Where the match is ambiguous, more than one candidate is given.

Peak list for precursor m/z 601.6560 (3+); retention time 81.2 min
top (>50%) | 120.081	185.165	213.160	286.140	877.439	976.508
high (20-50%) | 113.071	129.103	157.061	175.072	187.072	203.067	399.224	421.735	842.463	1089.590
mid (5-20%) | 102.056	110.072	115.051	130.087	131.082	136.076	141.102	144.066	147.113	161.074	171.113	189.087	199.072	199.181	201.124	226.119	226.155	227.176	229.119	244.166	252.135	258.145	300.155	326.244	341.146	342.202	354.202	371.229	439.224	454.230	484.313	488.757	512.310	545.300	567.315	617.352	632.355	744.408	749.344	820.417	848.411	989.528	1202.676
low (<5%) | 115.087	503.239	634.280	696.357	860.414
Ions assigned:
102.056	imm. E
129.103	y1-H2O
130.087	y1-NH3
147.113	y1
175.072	a2
203.067	b2
226.155	y2-H2O
244.166	y2
286.140	internal DIG
300.155	internal IGE
326.244	internal VIL
342.202	internal EVI
399.224	internal IGEV
439.224	y8^2
488.757	y9^2
545.300	y10^2
632.355	y5
696.357	b7-H2O
744.408	y14^2
820.417	y7
860.414	y8-NH3
877.439	y8
976.508	y9
1089.590	y10
1202.676	y11
Ranked matches:
1. SDIGEVILVGGMTRMPK - near certain
PTMs: none; Precursor error: +1.7 ppm; Intensity explained: 46%; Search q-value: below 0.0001; Source protein: Stress-70 protein, mitochondrial (Hspa9, P38647); Position in protein: 378-394; Residues whose order the peaks leave open: S1-D2, G4-V6, G11-M12, T13-M15

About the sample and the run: The sample is from Mus musculus. The sample: fraction: SAX fraction pH 3. Digestion protease: trypsin. Fragment ions were generated by HCD.